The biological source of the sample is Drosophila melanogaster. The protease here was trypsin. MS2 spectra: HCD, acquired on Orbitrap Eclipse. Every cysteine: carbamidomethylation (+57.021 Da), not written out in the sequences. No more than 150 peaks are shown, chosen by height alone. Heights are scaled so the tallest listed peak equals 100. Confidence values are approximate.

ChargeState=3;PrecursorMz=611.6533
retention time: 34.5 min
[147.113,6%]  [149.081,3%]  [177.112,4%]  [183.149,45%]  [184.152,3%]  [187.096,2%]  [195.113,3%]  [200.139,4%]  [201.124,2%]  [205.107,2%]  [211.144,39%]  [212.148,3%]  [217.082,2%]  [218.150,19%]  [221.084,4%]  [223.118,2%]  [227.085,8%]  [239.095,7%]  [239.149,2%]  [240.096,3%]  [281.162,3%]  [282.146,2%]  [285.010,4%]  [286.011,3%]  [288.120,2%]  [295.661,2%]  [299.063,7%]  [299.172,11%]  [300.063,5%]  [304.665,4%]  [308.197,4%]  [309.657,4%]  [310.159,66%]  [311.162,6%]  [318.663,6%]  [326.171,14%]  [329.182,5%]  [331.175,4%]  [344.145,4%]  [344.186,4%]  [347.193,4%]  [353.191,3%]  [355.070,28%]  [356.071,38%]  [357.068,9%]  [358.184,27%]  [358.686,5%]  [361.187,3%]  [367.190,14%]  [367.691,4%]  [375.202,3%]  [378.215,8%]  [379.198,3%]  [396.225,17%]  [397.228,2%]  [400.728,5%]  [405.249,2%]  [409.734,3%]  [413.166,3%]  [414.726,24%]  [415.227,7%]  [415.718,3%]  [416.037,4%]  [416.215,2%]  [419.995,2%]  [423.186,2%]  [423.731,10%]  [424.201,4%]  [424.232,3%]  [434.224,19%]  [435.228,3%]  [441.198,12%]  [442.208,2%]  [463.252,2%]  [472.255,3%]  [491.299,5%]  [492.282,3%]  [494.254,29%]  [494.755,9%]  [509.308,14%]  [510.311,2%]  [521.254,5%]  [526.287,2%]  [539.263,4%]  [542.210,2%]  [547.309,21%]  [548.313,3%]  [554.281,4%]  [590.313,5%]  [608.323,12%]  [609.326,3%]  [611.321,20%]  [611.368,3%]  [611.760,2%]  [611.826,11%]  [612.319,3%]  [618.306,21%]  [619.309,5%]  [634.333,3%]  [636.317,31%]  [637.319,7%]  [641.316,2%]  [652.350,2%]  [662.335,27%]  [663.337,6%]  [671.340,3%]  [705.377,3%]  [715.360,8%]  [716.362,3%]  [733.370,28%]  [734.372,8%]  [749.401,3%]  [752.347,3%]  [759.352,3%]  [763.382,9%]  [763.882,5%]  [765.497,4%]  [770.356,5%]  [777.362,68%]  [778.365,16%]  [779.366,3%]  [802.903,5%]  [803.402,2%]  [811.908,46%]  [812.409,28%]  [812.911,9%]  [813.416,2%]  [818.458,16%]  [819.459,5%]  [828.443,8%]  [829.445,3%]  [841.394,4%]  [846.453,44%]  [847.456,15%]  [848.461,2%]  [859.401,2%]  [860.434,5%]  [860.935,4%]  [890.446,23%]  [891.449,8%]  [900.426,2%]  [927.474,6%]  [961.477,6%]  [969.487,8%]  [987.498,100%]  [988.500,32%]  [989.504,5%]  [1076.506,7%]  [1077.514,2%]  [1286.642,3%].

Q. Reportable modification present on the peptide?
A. Yes, biotinylation on K6.

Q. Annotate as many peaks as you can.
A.
y1 +K: 147.113
y2 +A: 218.150
y3 +E: 347.193
y4 +S: 434.224
y5 +L: 547.309
y6 +D: 662.335
y7 +D: 777.362
y8 +L: 890.446
y9 +P: 987.498
y9^2+: 494.254
y10^2+ +K(bio): 671.340
y12^2+ +PS: 763.382
y13^2+ +P: 811.908
y14^2+ +P: 860.434
b2 +IP: 211.144
b3 +P: 308.197
b4 +P: 405.249
b5 +S: 492.282
b6 +K(bio): 846.453
b6^2+: 423.731
b7^2+ +P: 472.255
b10 +LDD: 1286.642
y2-H2O: 200.139
y2-NH3: 201.124
y3-H2O: 329.182
y4-H2O: 416.215
y7-H2O: 759.352
y9-H2O: 969.487
y13-H2O^2+: 802.903
b6-H2O: 828.443
b6-H2O^2+: 414.726
b7-H2O^2+: 463.252
a2: 183.149
a6: 818.458
PP internal: 195.113
SE internal: 217.082
PPS internal: 282.146
SEA internal: 288.120
PLD internal: 326.171
LDD internal: 344.145
PPPS internal: 379.198
SK(bio)-H2O internal: 424.201
PLDD internal: 441.198
SK(bio) internal: 442.208
PSK(bio)-H2O internal: 521.254
PSK(bio) internal: 539.263
PLDDL internal: 554.281
PPSK(bio) internal: 636.317
PLDDLS internal: 641.316
SK(bio)PL internal: 652.350
PPPSK(bio) internal: 733.370
PSK(bio)PL internal: 749.401
a2 13C: 184.152
b2 13C: 212.148
b6-H2O^2+ 13C: 415.227
b6^2+ 13C: 424.232
y4 13C: 435.228
y9^2+ 13C: 494.755
y5 13C: 548.313
PPSK(bio) internal 13C: 637.319
y6 13C: 663.337
PPPSK(bio) internal 13C: 734.372
y12^2+ 13C: 763.882
y7 13C: 778.365
y7 13C2: 779.366
y13-H2O^2+ 13C: 803.402
y13^2+ 13C: 812.409
y13^2+ 13C2: 812.911
y13^2+ 13C3: 813.416
a6 13C: 819.459
b6-H2O 13C: 829.445
b6 13C: 847.456
b6 13C2: 848.461
y14^2+ 13C: 860.935
y8 13C: 891.449
y9 13C: 988.500
y9 13C2: 989.504

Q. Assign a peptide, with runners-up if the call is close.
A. IPPPSK(bio)PLDDLSEAK
Assignment confidence: probable
Also possible: -

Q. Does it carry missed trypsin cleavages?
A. Missed sites: 0.

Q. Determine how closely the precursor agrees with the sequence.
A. Since the calculated m/z is 611.6536, the error works out to -0.5 ppm.

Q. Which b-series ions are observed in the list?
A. b2, b3, b4, b5, b6, b7 and b10.